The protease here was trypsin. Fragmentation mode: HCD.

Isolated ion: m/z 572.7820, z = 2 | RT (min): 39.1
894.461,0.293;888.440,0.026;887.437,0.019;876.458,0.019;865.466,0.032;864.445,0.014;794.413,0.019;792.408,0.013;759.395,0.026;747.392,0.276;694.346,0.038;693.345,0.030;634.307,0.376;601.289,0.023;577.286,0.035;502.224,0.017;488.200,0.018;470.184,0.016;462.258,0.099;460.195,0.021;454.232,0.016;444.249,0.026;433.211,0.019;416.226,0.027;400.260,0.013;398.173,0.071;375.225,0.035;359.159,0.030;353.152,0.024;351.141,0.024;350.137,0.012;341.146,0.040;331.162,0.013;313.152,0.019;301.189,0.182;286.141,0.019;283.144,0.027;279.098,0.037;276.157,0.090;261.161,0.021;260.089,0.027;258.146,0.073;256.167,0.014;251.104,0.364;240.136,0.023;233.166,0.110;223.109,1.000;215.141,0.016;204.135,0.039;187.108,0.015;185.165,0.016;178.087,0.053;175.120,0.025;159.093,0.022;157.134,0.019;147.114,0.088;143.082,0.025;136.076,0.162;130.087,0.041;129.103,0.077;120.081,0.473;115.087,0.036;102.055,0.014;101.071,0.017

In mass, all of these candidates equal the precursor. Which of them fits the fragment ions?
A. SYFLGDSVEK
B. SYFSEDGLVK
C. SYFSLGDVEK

A

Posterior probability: 99%
Matched peaks: 102.055 [immonium E]; 120.081 [immonium F]; 129.103 [y1-18]; 130.087 [y1-17]; 136.076 [immonium Y]; 147.114 [y1]; 187.108 [int(SV)]; 223.109 [a2]; 233.166 [int(FL-28)]; 251.104 [b2]; 258.146 [y2-18]; 260.089 [int(GDS)]; 261.161 [int(FL)]; 276.157 [y2]; 286.141 [int(LGD)]; 359.159 [int(GDSV)]; 375.225 [y3]; 398.173 [b3]; 433.211 [int(FLGD)]; 444.249 [y4-18]; 462.258 [y4]; 577.286 [y5]; 634.307 [y6]; 747.392 [y7]; 876.458 [y8-18]; 894.461 [y8]